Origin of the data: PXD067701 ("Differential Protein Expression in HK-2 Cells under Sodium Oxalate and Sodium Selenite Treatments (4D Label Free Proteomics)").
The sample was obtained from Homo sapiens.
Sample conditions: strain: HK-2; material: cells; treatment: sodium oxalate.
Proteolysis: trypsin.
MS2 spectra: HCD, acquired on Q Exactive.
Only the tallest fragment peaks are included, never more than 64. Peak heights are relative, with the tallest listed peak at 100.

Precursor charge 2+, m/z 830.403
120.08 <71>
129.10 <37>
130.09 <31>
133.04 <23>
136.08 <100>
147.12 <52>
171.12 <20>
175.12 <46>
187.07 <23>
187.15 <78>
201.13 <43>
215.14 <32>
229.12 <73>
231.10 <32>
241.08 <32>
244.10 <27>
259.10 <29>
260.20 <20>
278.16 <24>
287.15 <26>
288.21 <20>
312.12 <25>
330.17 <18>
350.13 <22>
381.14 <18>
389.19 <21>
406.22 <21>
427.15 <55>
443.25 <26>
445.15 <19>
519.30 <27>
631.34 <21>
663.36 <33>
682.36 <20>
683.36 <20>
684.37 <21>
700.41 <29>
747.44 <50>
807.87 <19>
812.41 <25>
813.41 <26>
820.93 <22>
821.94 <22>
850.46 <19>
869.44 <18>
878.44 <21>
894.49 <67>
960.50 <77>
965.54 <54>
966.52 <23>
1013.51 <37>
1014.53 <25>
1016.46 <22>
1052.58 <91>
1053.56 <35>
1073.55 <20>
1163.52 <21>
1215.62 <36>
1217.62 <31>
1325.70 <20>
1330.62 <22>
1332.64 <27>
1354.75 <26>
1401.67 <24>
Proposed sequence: EEADYSAFGTDTLIK
Estimated probability: 0.99
Chemical formula: C73H110N16O28
Intensity explained: 40%
Bond coverage: 8 of 14
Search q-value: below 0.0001
Organism: Homo sapiens
Measured neutral mass: 1658.791 Da
Order not shown by the fragments: A3-D4, G9-L13
Peak labels:
m/z 120.08: imm(F)
m/z 129.10: y(1)-H2O
m/z 130.09: y(1)-NH3
m/z 136.08: imm(Y)
m/z 147.12: y(1)
m/z 231.10: a(2)
m/z 241.08: b(2)-H2O
m/z 259.10: b(2)
m/z 260.20: y(2)
m/z 312.12: b(3)-H2O
m/z 427.15: b(4)-H2O
m/z 443.25: internal DTLI
m/z 445.15: b(4)
m/z 747.44: y(7)
m/z 894.49: y(8)
m/z 965.54: y(9)
m/z 1052.58: y(10)
m/z 1215.62: y(11)
m/z 1401.67: y(13)